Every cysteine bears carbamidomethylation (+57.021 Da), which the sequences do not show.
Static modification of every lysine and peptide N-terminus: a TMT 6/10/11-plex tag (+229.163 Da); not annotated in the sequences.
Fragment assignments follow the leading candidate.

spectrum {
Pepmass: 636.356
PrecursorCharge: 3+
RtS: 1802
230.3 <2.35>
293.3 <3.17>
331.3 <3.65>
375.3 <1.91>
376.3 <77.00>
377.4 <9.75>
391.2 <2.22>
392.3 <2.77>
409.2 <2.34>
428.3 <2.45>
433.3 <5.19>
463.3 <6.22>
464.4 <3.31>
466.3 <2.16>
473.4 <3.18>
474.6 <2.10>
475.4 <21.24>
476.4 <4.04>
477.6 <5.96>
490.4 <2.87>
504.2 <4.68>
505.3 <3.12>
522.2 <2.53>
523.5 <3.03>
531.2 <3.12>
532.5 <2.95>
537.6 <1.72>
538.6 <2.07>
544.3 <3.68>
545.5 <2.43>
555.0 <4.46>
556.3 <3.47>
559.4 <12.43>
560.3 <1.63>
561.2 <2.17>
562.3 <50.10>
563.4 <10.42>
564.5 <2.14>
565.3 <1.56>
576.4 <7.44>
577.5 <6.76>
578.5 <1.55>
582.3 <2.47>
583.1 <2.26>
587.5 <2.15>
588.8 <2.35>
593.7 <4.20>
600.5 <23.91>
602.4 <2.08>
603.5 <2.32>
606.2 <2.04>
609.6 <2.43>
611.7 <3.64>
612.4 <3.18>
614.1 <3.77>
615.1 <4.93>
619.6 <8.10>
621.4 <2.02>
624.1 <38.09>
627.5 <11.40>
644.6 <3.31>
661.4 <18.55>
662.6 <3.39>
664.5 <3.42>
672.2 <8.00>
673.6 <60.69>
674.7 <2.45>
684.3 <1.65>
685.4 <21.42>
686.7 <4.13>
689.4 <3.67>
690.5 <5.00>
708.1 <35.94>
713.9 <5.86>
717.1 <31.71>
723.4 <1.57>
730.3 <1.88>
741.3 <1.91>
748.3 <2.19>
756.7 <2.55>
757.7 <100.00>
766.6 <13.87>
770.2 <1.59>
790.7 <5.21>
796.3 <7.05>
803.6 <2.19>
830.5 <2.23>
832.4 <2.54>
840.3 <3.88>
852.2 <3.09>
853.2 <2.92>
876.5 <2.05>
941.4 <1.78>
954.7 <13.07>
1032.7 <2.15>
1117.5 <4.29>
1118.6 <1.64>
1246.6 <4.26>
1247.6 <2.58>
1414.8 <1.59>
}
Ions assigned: 757.7 b(12)-H2O++, 376.3 y(1), 673.6 b(10)++, 562.3 y(3), 624.1 b(9)++, 708.1 b(11)-H2O++, 717.1 b(11)++, 685.4 b(4), 475.4 y(2), 661.4 y(4), 766.6 b(12)++, 954.7 b(7), 559.4 b(8)++, 377.4 y(1) isotope, 1117.5 b(8), 1246.6 b(9), 476.4 y(2) isotope, 544.3 y(3)-H2O, 556.3 b(3), 662.6 y(4) isotope, 1247.6 b(9) isotope, 428.3 b(2), 1118.6 b(8) isotope
Candidate sequences:
1) VVQEPGDYEVSVK [0.99]
Modifications: only the fixed ones; Chemical formula: C80[13C]8H141N17[15N]2O27; Matched intensity: 65%; From protein: Filamin-A (FLNA, P21333); Species: Homo sapiens; Precursor neutral mass: 1906.046 Da

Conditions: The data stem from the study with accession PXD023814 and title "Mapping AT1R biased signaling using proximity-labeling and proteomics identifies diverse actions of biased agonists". Organism of origin: Homo sapiens. Experimental condition: material: cells (streptavidin-enriched proximity-labeled proteins); genotype: doxycycline-inducible AT1R-APEX overexpression; extract: biotin-streptavidin enrichment; method: TMT multiplexed labeling, Orbitrap. Enzyme used for proteolysis: trypsin. Peptides were fragmented with CID. Low-resolution MS/MS; allow 0.5 m/z on fragment masses.